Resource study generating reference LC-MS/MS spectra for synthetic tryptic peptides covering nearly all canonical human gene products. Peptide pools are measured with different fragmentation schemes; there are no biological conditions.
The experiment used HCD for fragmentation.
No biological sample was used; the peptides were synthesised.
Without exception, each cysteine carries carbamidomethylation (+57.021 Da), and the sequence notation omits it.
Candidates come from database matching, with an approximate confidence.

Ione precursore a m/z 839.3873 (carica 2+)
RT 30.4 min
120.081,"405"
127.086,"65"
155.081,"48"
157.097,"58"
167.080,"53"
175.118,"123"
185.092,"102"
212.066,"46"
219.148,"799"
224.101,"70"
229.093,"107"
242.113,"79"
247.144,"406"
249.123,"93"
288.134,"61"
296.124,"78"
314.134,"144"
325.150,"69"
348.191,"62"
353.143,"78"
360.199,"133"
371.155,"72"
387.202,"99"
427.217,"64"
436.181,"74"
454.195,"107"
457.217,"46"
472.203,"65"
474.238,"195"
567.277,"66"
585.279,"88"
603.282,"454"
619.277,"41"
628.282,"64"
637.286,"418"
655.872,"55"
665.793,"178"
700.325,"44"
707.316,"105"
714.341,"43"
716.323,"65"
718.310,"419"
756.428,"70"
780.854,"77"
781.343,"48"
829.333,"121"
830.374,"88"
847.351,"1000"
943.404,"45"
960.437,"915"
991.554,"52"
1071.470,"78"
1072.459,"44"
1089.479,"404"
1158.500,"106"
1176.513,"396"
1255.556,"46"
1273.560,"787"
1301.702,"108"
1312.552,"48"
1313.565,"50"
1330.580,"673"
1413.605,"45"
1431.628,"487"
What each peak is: 175.118 [y1 +R], 360.199 [y3 +GQ], 474.238 [y4 +N], 603.282 [y5 +E], 718.310 [y6 +D], 847.351 [y7 +E], 960.437 [y8 +I], 1089.479 [y9 +E], 1176.513 [y10 +S], 1273.560 [y11 +P], 637.286 [y11^2], 1330.580 [y12 +G], 665.793 [y12^2], 1431.628 [y13 +T], 716.323 [y13^2], 247.144 [b2 +VF], 348.191 [b3 +T], 457.217 [y4-NH3], 585.279 [y5-H2O], 829.333 [y7-H2O], 943.404 [y8-NH3], 472.203 [y8-NH3^2], 1071.470 [y9-H2O], 1072.459 [y9-NH3], 1158.500 [y10-H2O], 1255.556 [y11-H2O], 628.282 [y11-H2O^2], 1313.565 [y12-NH3], 1413.605 [y13-H2O], 707.316 [y13-H2O^2], 780.854 [y14-H2O^2], 781.343 [y14-NH3^2], 387.202 [b4-H2O], 700.325 [b7-H2O], 219.148 [a2], 830.374 [prec-H2O^2], 127.086 [int GP-CO], 155.081 [int GP], 157.097 [int PS-CO], 167.080 [int PS-H2O], 185.092 [int PS], 224.101 [int GPS-H2O], 242.113 [int GPS], 249.123 [int FT], 296.124 [int PSE-H2O], 314.134 [int PSE], 371.155 [int GPSE], 427.217 [int PSEI], 120.081 [imm F]
Possible peptides:
- VFTGPSEIEDENGQR	99%
Mods: none | Theoretical neutral mass: 1676.7642 Da | Precursor error: -2.5 ppm | Bond coverage: 12 of 14 | Measured neutral mass: 1676.760 Da